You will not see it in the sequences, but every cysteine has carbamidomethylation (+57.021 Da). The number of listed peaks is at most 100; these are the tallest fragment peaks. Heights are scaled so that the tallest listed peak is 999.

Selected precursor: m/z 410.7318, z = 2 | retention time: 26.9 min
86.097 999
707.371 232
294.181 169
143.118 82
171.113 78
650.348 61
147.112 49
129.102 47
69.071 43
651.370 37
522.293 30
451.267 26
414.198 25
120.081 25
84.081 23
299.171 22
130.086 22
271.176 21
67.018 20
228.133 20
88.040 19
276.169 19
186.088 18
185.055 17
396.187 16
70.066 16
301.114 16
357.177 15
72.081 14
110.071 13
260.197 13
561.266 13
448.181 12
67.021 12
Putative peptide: IGGALDFK, probability 0.50 or LGGALDFK, probability 0.50
Mass alone cannot separate the I and L versions.
Precursor neutral mass: 819.449 Da
Annotation (first sequence): 84.08 = imm(K-NH3), 86.10 = imm(L/I), 88.04 = imm(D), 120.08 = imm(F), 129.10 = y1-H2O+, 130.09 = y1-NH3+, 143.12 = a2+, 147.11 = y1+, 171.11 = b2+, 186.09 = int. GGA, 228.13 = b3+, 271.18 = a4+, 276.17 = y2-H2O+, 294.18 = y2+, 299.17 = b4+, 357.18 = int. GALD, 522.29 = y4+, 650.35 = y6+, 707.37 = y7+

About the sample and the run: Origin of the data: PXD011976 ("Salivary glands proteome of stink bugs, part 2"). The sample originates from Nezara viridula. Conditions of this sample: material: salivary glands; sex and stage: mature female; extract: soluble protein extract, trypsin digest. The digesting enzyme was trypsin. Which instrument? Q Exactive Plus.